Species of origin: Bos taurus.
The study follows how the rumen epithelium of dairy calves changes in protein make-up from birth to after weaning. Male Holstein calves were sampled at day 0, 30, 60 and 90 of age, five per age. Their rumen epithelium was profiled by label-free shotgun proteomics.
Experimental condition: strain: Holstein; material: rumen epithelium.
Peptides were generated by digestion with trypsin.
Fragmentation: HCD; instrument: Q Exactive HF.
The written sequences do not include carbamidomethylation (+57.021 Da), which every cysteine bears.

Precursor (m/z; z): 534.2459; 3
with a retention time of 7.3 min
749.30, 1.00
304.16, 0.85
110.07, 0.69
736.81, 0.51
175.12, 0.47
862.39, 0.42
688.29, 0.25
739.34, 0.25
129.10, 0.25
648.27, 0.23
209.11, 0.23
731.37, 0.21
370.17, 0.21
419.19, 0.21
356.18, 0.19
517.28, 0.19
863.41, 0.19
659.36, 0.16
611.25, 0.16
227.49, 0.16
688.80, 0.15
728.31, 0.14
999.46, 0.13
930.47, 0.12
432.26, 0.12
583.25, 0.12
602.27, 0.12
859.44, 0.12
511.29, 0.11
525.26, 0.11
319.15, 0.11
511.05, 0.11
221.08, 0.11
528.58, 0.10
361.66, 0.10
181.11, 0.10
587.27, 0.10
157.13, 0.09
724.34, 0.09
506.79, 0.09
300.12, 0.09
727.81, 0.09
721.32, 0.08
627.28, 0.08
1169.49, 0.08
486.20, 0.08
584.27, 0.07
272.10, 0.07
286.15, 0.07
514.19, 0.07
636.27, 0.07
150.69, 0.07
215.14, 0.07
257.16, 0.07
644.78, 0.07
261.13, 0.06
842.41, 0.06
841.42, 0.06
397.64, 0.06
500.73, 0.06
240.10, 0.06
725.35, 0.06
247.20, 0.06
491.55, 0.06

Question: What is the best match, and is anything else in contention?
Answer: KPSDSSHITNDDER, 0.99

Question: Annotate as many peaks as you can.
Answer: y6 749.30, y2 304.16, immonium H 110.07, y13²⁺ 736.81, y1 175.12, y7 862.39, y12²⁺ 688.29, b7 739.34, y5 648.27, b7²⁺ 370.17, y3 419.19, y13-NH3²⁺ 728.31, y8 999.46, b11-NH3²⁺ 583.25, b6 602.27, b10-H2O²⁺ 525.26, precursor-NH3³⁺ 528.58, b7-NH3²⁺ 361.66, PSD internal 300.12, y13-H2O²⁺ 727.81, b7-H2O 721.32, b6-H2O 584.27, y2-H2O 286.15, y11-NH3²⁺ 636.27, IT internal 215.14, y11²⁺ 644.78, y13³⁺ 491.55